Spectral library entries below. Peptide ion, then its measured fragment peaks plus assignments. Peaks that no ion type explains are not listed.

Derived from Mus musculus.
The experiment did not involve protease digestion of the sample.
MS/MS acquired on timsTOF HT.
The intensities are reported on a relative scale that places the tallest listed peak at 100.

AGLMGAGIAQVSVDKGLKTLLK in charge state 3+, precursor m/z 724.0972
[242.154:8] = b3
[260.107:5] = internal MGA
[299.174:4] = internal AQV
[345.197:5] = a4
[373.193:4] = b4
[402.220:5] = a5
[430.213:6] = b5
[473.253:4] = a6
[474.331:3] = y4
[501.252:7] = b6
[540.265:5] = b7-H2O
[558.274:4] = b7
[601.381:3] = y11²⁺
[601.884:3] = y11²⁺ 13C
[643.713:11] = y19³⁺
[650.920:5] = y12²⁺
[714.947:5] = y13²⁺
[718.424:6] = precursor-NH3³⁺
[750.462:24] = y14²⁺
[772.530:7] = y7
[807.005:9] = y15²⁺
[835.517:44] = y16²⁺
[871.036:15] = y17²⁺
[871.537:19] = y17²⁺ 13C
[891.040:3] = y18-NH3²⁺
[899.545:100] = y18²⁺
[965.063:48] = y19²⁺
[1015.640:3] = y9
[1201.745:2] = y11
Certainty: 0.99